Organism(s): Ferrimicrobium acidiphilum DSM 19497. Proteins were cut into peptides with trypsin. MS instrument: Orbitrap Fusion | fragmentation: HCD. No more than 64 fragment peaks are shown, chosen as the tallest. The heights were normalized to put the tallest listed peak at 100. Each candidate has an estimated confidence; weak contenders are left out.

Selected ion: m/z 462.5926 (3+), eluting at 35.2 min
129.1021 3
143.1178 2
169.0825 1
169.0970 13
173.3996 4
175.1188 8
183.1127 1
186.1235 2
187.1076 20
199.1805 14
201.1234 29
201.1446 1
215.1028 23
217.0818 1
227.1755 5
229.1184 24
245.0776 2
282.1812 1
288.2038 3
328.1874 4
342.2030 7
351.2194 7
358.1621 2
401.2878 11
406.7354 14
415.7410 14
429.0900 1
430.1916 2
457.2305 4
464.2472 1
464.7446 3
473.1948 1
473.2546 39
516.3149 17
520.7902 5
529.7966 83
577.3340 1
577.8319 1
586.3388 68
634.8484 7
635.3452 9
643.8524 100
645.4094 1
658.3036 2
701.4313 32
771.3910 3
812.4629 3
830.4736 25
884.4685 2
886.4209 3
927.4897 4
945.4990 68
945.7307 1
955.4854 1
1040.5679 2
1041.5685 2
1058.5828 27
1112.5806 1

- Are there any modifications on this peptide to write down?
  No modifications to list.

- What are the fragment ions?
  175.1188 [y1 +R] | 288.2038 [y2 +L] | 401.2878 [y3 +L] | 201.1446 [y3++] | 516.3149 [y4 +D] | 701.4313 [y6 +GK] | 351.2194 [y6++] | 830.4736 [y7 +E] | 415.7410 [y7++] | 945.4990 [y8 +D] | 473.2546 [y8++] | 1058.5828 [y9 +L] | 529.7966 [y9++] | 586.3388 [y10++ +I] | 643.8524 [y11++ +D] | 215.1028 [b2 +VD] | 328.1874 [b3 +I] | 812.4629 [y7-H2O] | 406.7354 [y7-H2O++] | 927.4897 [y8-H2O] | 464.2472 [y8-H2O++] | 464.7446 [y8-NH3++] | 1040.5679 [y9-H2O] | 1041.5685 [y9-NH3] | 520.7902 [y9-H2O++] | 577.3340 [y10-H2O++] | 634.8484 [y11-H2O++] | 635.3452 [y11-NH3++] | 187.1076 [a2] | 186.1235 [internal-GK] | 199.1805 [internal-IL-CO] | 201.1234 [internal-DI-CO] | 217.0818 [internal-DE-CO] | 227.1755 [internal-IL] | 229.1184 [internal-DI] | 245.0776 [internal-DE] | 342.2030 [internal-DIL] | 358.1621 [internal-LDE] | 430.1916 [internal-DEGK] | 457.2305 [internal-DILD] | 577.8319 [y10-H2O++ M+1]

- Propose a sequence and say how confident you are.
  VDILDEGKDLLR [high, 99%]